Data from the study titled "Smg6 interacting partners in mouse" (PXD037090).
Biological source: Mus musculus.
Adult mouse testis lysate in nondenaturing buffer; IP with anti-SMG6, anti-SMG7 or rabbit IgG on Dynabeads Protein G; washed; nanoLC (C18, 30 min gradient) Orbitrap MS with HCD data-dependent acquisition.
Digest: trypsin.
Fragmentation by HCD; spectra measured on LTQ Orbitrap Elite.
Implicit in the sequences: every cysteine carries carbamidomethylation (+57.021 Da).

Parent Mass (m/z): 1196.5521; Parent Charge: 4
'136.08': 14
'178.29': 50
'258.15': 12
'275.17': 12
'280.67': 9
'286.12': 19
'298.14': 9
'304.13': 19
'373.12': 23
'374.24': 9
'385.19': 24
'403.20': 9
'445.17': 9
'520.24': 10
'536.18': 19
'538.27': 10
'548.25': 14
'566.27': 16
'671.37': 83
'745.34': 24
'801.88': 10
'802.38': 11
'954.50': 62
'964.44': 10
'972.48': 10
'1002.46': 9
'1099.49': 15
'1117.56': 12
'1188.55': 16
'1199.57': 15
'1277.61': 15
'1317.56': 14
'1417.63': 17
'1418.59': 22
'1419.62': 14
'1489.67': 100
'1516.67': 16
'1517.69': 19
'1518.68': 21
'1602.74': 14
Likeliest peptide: MATVYPEPQNKEEFVSSQMYSTNYDQILPDCYPWPAEVQK
Confidence: probable, 90%
Theoretical neutral mass: 4782.1604 Da | Precursor mass error: +3.9 ppm | Matched intensity: 71% | Cleavages seen: 12 of 39 | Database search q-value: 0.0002 | Protein match: NADP-dependent malic enzyme (Me1, P06801) | Neutral mass: 4782.179 Da | Residues the ladder does not order: M1-T3, P6-E13, F14-I27, P29-D30, P33-W34, P35-E37, Q39-K40
Peak annotations: 275.17: y2, 374.24: y3, 671.37: y6, 954.50: y8, 1117.56: y9, 1277.61: y10, 1489.67: y12, 745.34: y12(2+), 1602.74: y13, 801.88: y13(2+), 304.13: b3, 403.20: b4, 566.27: b5, 1517.69: b13, 258.15: y2-NH3, 286.12: b3-H2O, 385.19: b4-H2O, 548.25: b5-H2O, 538.27: a5, 298.14: int PAE, 373.12: int PDC, 536.18: int PDCY, 136.08: imm. Y, 802.38: y13(2+) M+1, 1518.68: b13 M+1